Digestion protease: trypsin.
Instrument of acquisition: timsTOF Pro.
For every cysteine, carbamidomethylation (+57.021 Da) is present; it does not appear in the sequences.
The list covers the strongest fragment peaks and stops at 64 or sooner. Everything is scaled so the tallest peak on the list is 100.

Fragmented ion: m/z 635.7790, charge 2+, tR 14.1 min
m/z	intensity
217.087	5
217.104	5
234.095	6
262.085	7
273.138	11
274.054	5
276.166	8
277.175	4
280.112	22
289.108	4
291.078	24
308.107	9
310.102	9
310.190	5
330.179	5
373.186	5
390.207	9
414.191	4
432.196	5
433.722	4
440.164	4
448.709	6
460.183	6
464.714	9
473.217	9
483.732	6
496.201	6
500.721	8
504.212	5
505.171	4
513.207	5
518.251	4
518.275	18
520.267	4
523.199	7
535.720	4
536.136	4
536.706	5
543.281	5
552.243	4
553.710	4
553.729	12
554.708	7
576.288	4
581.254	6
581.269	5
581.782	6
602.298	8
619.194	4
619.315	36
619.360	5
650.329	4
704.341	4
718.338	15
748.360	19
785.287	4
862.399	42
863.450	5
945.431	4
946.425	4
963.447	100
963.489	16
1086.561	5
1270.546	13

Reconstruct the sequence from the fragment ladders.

A neutral mass of 1269.543 Da follows from the precursor at m/z 635.7790 with charge 2+.

Here is the y series, read from the C-terminus and starting from water plus a proton (19.018):
y2 276.166: +257.148 = a gap that fits E + K, or R + T (order open)
y3 390.207: +114.041 = N
y4 518.275: +128.068 = Q
y5 619.315: +101.040 = T
y6 748.360: +129.045 = E
y7 862.399: +114.039 = N
y8 963.447: +101.048 = T
Delta (MH+ - last y): 307.10 = a gap that fits C(+57.02) + F (order open)

b-ion ladder, read starting at the N-terminus, from a single proton (1.007):
b2 308.107: +307.100 = a gap that fits C(+57.02) + F (order open)
b4 523.199: +215.092 = a gap that fits N + T, or Q + S (order open)

Result: [307.100 Da]TNETQN[257.148 Da], incomplete where a mass is shown.

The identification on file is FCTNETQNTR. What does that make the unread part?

307.100 Da is FC(cam), whose residues add up to 307.099.
257.148 Da is TR, whose residues add up to 257.149.
The whole peptide comes to 1269.541 Da, against 1269.543 measured.

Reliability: very high, 99%
Interpreted peaks:
- 276.17: y(2)
- 390.21: y(3)
- 518.28: y(4)
- 619.32: y(5)
- 748.36: y(6)
- 862.40: y(7)
- 963.45: y(8)
- 308.11: b(2)
- 523.20: b(4)
- 373.19: y(3)-NH3
- 602.30: y(5)-NH3
- 945.43: y(8)-H2O
- 946.43: y(8)-NH3
- 473.22: y(8)-H2O(2+)
- 553.73: y(9)-NH3(2+)
- 280.11: a(2)
- 1270.55: precursor
- 262.09: CT internal
- 505.17: CTNE internal